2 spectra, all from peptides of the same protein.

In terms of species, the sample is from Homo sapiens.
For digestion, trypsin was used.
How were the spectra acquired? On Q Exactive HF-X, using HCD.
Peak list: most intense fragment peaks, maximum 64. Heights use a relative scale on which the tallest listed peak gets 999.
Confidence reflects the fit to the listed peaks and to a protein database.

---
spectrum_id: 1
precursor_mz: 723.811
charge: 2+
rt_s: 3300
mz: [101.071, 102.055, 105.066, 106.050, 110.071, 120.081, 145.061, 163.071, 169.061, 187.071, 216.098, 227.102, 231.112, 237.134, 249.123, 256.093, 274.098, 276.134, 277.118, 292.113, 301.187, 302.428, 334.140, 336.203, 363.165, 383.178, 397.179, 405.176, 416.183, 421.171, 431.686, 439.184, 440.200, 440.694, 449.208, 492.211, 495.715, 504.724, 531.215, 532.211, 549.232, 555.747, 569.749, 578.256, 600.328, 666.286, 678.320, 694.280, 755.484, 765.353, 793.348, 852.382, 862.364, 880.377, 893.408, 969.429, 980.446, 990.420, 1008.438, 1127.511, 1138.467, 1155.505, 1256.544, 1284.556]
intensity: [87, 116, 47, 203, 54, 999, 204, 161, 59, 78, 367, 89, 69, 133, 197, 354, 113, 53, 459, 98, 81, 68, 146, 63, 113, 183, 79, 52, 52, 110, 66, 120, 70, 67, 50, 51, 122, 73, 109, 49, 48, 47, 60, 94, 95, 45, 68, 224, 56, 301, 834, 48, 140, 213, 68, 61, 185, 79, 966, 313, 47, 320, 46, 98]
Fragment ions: 101.071 is imm. Q, 102.055 is imm. E, 106.050 is y(1), 120.081 is imm. F, 145.061 is y(2)-H2O, 163.071 is y(2), 169.061 is internal EG-H2O, 187.071 is internal EG, 216.098 is internal SQ, 249.123 is internal FE-CO, 276.134 is internal QF, 277.118 is internal FE, 292.113 is y(3), 334.140 is internal FEG, 363.165 is internal SQF, 397.179 is b(7)++, 405.176 is internal QFE, 416.183 is b(4), 421.171 is y(4)-H2O, 431.686 is b(8)-H2O++, 439.184 is y(4), 440.694 is b(8)++, 492.211 is internal SQFE, 495.715 is b(9)-H2O++, 504.724 is b(9)++, 531.215 is b(5), 549.232 is y(5)-H2O, 569.749 is b(10)-NH3++, 578.256 is b(10)++, 666.286 is y(12)++, 694.280 is b(6), 765.353 is a(7), 793.348 is b(7), 852.382 is a(8), 862.364 is b(8)-H2O, 880.377 is b(8), 980.446 is a(9), 990.420 is b(9)-H2O, 1008.438 is b(9), 1127.511 is a(10), 1138.467 is b(10)-NH3, 1155.505 is b(10), 1284.556 is b(11)
Proposed peptide: DSGRDYVSQFEGS (prob. 0.99)

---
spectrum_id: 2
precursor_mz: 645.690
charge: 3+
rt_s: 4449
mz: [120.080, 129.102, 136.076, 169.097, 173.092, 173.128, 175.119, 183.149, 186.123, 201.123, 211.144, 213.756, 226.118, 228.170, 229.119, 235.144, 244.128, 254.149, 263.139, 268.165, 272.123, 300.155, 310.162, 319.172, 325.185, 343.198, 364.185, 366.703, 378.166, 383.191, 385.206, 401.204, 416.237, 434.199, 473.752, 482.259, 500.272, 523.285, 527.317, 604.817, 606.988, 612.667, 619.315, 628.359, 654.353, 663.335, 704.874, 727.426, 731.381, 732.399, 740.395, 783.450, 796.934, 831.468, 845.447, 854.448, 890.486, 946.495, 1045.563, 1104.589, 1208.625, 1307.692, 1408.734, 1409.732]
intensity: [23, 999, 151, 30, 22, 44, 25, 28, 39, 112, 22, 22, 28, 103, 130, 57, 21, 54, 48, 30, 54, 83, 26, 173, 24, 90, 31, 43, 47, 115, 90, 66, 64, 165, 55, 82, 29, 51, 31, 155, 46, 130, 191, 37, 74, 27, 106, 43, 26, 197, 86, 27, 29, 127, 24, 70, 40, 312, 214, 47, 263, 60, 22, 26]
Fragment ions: 136.076 is imm. Y, 173.092 is internal AT, 173.128 is internal TV-CO, 175.119 is y(1), 201.123 is internal TV, 211.144 is b(2)-NH3, 228.170 is b(2), 229.119 is internal DL, 235.144 is internal VY-CO, 244.128 is internal KD, 263.139 is internal VY, 300.155 is internal DLA, 310.162 is y(5)++, 319.172 is y(3), 325.185 is b(3)-H2O, 343.198 is b(3), 364.185 is internal TVY, 366.703 is y(6)++, 378.166 is internal YVD, 401.204 is internal DLAT, 416.237 is y(7)++, 434.199 is y(4), 473.752 is y(8)++, 523.285 is y(9)++, 527.317 is b(5), 604.817 is y(10)++, 612.667 is y(16)+++, 619.315 is y(5), 628.359 is b(6), 654.353 is y(11)++, 704.874 is y(12)++, 727.426 is b(7), 731.381 is y(13)-H2O++, 732.399 is y(6), 740.395 is y(13)++, 796.934 is y(14)++, 831.468 is y(7), 845.447 is y(15)-H2O++, 854.448 is y(15)++, 946.495 is y(8), 1045.563 is y(9), 1104.589 is b(10), 1208.625 is y(10), 1307.692 is y(11), 1408.734 is y(12), 1409.732 is y(12) isotope
Proposed peptide: VKDLATVYVDVLK[+57.0215]DSGR (prob. 0.90)

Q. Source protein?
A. Apolipoprotein A-I (APOA1, P02647).

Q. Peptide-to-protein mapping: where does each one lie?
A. VKDLATVYVDVLKDSGR (35-51), DSGRDYVSQFEGS (48-60).

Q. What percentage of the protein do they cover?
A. Residue count: 26 covered of 267 total (10%).